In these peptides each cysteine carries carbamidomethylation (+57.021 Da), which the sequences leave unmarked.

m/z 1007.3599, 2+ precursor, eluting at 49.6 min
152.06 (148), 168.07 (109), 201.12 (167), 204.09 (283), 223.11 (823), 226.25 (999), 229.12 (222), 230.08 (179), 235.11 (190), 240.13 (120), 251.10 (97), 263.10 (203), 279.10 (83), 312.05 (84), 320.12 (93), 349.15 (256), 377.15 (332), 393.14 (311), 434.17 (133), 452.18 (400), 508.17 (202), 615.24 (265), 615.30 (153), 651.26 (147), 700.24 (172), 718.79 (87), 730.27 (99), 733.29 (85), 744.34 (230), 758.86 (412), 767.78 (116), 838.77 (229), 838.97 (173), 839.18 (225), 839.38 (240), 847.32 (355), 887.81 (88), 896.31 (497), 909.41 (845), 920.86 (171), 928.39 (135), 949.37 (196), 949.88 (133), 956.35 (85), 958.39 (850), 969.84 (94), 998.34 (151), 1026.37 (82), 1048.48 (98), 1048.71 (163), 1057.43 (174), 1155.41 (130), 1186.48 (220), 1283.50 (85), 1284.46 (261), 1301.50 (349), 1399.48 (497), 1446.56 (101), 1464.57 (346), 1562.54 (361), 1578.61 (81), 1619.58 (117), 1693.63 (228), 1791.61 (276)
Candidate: VEEKEES[Phospho]DEEDYGGDFG
Estimated probability: 0.99
Mass error: +0.2 ppm
Explained intensity: 57%
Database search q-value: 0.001
Measured neutral mass: 2012.705 Da
Peptide ends: one end was not made by the enzyme
Fragment matches: {"a2": 201.12, "y2": 223.11, "b2": 229.12, "internal GGD": 230.08, "internal DF-CO": 235.11, "internal DY-CO": 251.10, "internal DF": 263.10, "internal DY": 279.10, "y3-H2O": 320.12, "y4-H2O": 377.15, "internal DYGG": 393.14, "y5-H2O": 434.17, "y5": 452.18, "y6": 615.24, "b5": 615.30, "b11-H3PO4++": 651.26, "b11++": 700.24, "y7": 730.27, "b6": 744.34, "b15-H3PO4++": 847.32, "b15++": 896.31, "b16-H3PO4++": 920.86, "b8-H3PO4": 928.39, "b16++": 969.84, "b8": 1026.37, "b9-H3PO4": 1057.43, "b9": 1155.41, "b10-H3PO4": 1186.48, "b10": 1284.46, "b11-H3PO4": 1301.50, "b11": 1399.48, "b12-H3PO4": 1464.57, "b12": 1562.54, "b14-H3PO4": 1578.61, "b13": 1619.58, "b15-H3PO4": 1693.63, "b15": 1791.61}

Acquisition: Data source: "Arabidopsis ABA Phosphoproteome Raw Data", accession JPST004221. The sample was taken from Arabidopsis thaliana. Conditions of this sample: strain: Col-0; genotype: wild type; material: shoot; treatment: abscisic acid (ABA); dose: 50 µM; time: 90 min; extract: phosphopeptide enrichment (HAMMOC). The protein sample was treated with trypsin for digestion. How were the spectra acquired? On Q Exactive, using HCD.